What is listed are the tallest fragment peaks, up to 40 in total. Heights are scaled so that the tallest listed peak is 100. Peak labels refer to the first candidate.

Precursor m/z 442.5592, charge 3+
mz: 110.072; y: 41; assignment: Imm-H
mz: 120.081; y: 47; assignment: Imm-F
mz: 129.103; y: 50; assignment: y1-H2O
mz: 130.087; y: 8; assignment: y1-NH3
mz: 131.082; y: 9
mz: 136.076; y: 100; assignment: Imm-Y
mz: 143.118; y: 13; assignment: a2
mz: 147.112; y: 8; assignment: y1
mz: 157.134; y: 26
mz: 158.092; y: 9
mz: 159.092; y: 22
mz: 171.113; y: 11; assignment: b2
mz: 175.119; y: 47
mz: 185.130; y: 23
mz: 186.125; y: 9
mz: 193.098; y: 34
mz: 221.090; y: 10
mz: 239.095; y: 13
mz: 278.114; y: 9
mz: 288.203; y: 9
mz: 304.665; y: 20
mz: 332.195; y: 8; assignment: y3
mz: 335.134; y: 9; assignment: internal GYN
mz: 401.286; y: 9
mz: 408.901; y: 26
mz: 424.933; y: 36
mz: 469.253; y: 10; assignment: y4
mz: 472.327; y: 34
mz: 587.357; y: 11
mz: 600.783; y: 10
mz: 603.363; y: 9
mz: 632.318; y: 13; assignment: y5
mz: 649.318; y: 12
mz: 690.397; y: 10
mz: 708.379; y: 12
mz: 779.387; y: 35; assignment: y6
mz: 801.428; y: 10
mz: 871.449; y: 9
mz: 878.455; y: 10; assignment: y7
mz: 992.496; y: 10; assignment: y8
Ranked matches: {"LGYNVFYHGQK": "very strong, 99%"}
Elemental formula: C63H88N16O16
Calculated mass: 1324.6564 Da
Precursor mass error: -0.5 ppm
Explained intensity: 47%
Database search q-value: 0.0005
Measured neutral mass: 1324.656 Da

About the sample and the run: Protease used: trypsin. The instrument in this experiment was Q Exactive; ions were fragmented by HCD.